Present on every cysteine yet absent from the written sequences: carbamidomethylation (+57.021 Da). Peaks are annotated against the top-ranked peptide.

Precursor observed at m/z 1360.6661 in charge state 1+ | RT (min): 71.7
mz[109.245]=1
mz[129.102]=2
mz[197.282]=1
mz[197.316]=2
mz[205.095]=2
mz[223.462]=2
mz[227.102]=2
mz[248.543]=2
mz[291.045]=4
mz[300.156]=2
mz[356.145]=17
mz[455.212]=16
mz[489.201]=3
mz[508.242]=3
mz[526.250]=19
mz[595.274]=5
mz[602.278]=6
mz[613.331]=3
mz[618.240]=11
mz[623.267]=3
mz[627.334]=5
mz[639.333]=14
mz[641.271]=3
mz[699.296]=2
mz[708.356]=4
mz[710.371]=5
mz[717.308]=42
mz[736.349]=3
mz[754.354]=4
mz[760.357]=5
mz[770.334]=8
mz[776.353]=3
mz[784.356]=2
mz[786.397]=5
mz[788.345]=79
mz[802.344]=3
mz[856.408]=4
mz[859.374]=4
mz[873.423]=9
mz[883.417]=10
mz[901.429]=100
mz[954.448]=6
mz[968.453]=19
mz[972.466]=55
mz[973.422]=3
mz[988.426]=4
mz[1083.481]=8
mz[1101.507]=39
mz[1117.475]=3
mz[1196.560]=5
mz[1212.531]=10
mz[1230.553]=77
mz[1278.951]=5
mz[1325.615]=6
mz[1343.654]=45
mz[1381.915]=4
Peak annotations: b4 489.20, b5 618.24, b6 717.31, b7 788.35, b8 901.43, b9 972.47, b10 1101.51, b11 1230.55, b6-H2O 699.30, b7-H2O 770.33, b8-H2O 883.42, b9-H2O 954.45, b11-H2O 1212.53, internal PE 227.10, internal EVA 300.16, internal PEE 356.15, internal PEEV 455.21, internal PEEVA 526.25, internal PEEVAI 639.33
Peptide call: DFPEEVAIAEEL-(-0.98)
Confidence: near certain, 99%
Mods: amidation on the C-terminus; Formula: C61H93N13O22; Theoretical neutral mass: 1359.6558 Da; Precursor mass error: +2.2 ppm; Explained intensity: 72%; Bond coverage: 8 of 11; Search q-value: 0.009; Order taken from the database: D1-E4

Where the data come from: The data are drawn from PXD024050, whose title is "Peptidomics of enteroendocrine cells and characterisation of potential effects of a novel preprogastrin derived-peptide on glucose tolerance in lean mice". Organism of origin: Mus musculus. The peptides under study were measured in the absence of a protease digestion step. Data acquired on Q Exactive.